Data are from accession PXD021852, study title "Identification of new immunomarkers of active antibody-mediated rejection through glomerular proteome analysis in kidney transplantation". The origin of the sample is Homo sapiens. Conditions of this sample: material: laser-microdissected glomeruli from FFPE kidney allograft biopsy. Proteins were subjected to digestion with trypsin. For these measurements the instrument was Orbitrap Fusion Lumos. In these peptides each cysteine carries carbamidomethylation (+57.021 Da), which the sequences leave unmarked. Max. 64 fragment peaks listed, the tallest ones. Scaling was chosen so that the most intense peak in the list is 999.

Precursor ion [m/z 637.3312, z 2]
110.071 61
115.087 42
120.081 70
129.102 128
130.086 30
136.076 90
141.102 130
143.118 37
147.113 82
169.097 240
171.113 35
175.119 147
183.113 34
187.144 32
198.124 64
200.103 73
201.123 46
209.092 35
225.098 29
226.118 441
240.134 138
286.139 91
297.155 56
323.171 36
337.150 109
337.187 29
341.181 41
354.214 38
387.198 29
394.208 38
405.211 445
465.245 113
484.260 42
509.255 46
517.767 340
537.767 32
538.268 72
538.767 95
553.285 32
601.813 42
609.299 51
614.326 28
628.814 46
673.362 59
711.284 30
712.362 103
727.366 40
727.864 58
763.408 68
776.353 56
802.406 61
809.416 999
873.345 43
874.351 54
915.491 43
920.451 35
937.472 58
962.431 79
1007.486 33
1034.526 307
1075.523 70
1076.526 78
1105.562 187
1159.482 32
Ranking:
* APAPQPPS[+27.9949]LPDR: 85%
* none of these: 15%
Modifications: formylation on S8; Monoisotopic mass: 1272.6463 Da; Intensity explained: 65%; Backbone bonds with an ion: 8 of 11; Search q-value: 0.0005; Protein's organism: Homo sapiens
Assignments:
110.071 61 ?
115.087 42 ?
120.081 70 ?
129.102 128 ?
130.086 30 ?
136.076 90 ?
141.102 130 a2
143.118 37 ?
147.113 82 ?
169.097 240 b2
171.113 35 ?
175.119 147 y1
183.113 34 ?
187.144 32 ?
198.124 64 PQ-CO internal
200.103 73 ?
201.123 46 ?
209.092 35 ?
225.098 29 ?
226.118 441 PQ internal
240.134 138 b3
286.139 91 ?
297.155 56 APQ internal
323.171 36 PQP internal
337.150 109 ?
337.187 29 b4
341.181 41 ?
354.214 38 ?
387.198 29 y3
394.208 38 PAPQ internal
405.211 445 y7^2+
465.245 113 b5
484.260 42 ?
509.255 46 y9-NH3^2+
517.767 340 y9^2+
537.767 32 ?
538.268 72 ?
538.767 95 ?
553.285 32 y10^2+
601.813 42 y11^2+
609.299 51 ?
614.326 28 ?
628.814 46 prec-NH3^2+
673.362 59 ?
711.284 30 ?
712.362 103 y6
727.366 40 ?
727.864 58 ?
763.408 68 ?
776.353 56 ?
802.406 61 ?
809.416 999 y7
873.345 43 ?
874.351 54 ?
915.491 43 ?
920.451 35 y8-NH3
937.472 58 y8
962.431 79 ?
1007.486 33 ?
1034.526 307 y9
1075.523 70 ?
1076.526 78 ?
1105.562 187 y10
1159.482 32 ?